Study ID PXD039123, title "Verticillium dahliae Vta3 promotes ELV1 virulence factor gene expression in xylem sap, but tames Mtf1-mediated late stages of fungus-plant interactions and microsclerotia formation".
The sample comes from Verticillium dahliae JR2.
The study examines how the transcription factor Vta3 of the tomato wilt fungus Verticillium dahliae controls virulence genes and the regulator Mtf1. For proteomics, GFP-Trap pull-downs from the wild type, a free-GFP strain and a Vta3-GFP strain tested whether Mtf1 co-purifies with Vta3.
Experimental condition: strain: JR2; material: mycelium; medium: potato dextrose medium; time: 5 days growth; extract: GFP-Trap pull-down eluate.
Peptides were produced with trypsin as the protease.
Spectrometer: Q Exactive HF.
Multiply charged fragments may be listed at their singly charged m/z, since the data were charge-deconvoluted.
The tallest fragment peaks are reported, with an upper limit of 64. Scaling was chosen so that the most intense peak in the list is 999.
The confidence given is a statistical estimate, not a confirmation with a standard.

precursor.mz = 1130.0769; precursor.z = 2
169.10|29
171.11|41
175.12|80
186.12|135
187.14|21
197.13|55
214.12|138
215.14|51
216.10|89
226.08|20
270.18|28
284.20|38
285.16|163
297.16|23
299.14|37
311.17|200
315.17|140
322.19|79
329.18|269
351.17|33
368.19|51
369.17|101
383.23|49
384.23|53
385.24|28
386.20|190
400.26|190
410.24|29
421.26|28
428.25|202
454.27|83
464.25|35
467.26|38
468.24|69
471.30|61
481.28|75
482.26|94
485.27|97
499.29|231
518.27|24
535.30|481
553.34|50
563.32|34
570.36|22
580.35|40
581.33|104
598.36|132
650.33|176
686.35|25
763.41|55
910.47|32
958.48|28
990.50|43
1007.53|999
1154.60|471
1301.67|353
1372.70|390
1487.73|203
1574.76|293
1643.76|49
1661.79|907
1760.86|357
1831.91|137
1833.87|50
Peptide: LTNVAVSSDAFFPFIDNVFR - confident
Modifications: none
Theoretical neutral mass: 2258.1372 Da
Intensity explained: 88%
Bonds covered: 18 of 19
Species: Verticillium dahliae
Residues whose order the peaks leave open: L1-T2
Fragment matches: 171.11 = internal VA; 175.12 = y1; 186.12 = internal NV-CO; 187.14 = a2; 197.13 = b2-H2O; 214.12 = internal NV; 215.14 = b2; 216.10 = internal TN; 270.18 = internal VAV; 285.16 = internal NVA; 297.16 = internal TNV-H2O; 311.17 = b3-H2O; 315.17 = internal TNV; 322.19 = y2; 329.18 = b3; 384.23 = internal NVAV; 386.20 = internal TNVA; 410.24 = b4-H2O; 421.26 = y3; 428.25 = b4; 471.30 = a5; 481.28 = b5-H2O; 482.26 = b5-NH3; 499.29 = b5; 518.27 = y4-NH3; 535.30 = y4; 570.36 = a6; 580.35 = b6-H2O; 581.33 = b6-NH3; 598.36 = b6; 650.33 = y5; 686.35 = internal PFIDNV; 763.41 = y6; 910.47 = y7; 958.48 = b10; 990.50 = y8-NH3; 1007.53 = y8; 1154.60 = y9; 1301.67 = y10; 1372.70 = y11; 1487.73 = y12; 1574.76 = y13; 1661.79 = y14; 1760.86 = y15; 1831.91 = y16